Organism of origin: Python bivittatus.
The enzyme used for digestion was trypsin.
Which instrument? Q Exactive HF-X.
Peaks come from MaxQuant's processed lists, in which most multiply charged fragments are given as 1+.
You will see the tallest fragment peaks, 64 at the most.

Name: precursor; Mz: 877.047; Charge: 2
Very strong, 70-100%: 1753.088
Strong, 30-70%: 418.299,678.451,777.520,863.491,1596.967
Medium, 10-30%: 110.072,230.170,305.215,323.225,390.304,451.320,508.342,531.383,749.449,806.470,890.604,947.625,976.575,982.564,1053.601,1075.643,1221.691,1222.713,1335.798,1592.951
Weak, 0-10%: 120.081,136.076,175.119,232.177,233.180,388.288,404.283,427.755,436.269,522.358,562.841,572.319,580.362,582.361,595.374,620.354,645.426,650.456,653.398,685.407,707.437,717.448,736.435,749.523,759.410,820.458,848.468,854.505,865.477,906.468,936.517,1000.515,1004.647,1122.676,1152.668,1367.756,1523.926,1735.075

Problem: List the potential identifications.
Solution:
#1 [TMTpro]-IIFVIGGPGSGK[TMTpro] [90%]
#2 [TMTpro]-IIFVLGGPGSGK[TMTpro] [10%]

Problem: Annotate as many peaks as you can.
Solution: 120.081 is F immonium | 305.215 is intact tag | 390.304 is a_1 | 418.299 is b_1 | 451.320 is y_1 | 508.342 is y_2 | 531.383 is b_2 | 595.374 is y_3 | 650.456 is a_3 | 678.451 is b_3 | 749.449 is y_5 | 749.523 is a_4 | 777.520 is b_4 | 806.470 is y_6 | 863.491 is y_7 | 890.604 is b_5 | 947.625 is b_6 | 976.575 is y_8 | 1004.647 is b_7 | 1075.643 is y_9 | 1222.713 is y_10 | 1335.798 is y_11 | 1753.088 is p

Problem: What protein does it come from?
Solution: Adenylate kinase isoenzyme 1 (AK1, A0A9F2R323), residues 133 to 144 (shared; other genes: 1).